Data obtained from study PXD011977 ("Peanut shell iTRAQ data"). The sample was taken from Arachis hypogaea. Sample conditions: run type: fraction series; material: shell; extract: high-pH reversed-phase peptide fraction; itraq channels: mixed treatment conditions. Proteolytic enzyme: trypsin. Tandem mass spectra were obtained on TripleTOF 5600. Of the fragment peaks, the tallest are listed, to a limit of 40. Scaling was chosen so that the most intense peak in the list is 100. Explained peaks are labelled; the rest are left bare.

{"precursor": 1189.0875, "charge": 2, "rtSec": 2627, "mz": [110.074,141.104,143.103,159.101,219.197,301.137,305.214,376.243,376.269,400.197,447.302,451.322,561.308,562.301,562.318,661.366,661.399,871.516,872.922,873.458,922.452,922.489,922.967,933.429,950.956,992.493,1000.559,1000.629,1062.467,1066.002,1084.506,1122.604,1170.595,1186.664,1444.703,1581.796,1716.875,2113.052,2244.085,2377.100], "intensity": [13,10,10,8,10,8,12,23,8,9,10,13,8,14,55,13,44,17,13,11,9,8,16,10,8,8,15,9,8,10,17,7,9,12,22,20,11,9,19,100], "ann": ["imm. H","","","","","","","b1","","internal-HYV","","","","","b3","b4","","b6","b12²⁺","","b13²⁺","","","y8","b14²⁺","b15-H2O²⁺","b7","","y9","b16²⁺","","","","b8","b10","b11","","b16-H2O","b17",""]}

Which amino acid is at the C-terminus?
Aspartate, written D.

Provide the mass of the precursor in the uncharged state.
2376.160 Da, where the mass equals 2 times (m/z − 1.00728).

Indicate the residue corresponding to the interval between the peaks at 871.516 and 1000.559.
Observed difference: 129.043. Matching residue: glutamate (E). Residue mass: 129.043.

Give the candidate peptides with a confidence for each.
#1 [iTRAQ8plex]-AADVPIEWEEHYVGTEID: high

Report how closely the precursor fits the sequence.
Calc. m/z 1189.0787, error +7.4 ppm.

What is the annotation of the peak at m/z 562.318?
The identity of the m/z 562.318 peak is b3: the first 3 residues (AAD), charge 1+.

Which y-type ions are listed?
y8 and y9.

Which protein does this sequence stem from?
Isocitrate dehydrogenase [NAD] catalytic subunit 5 (Ahy_A09g046387, A0A445BPN2), residues 55 to 72; it is shared, with other genes numbering 1.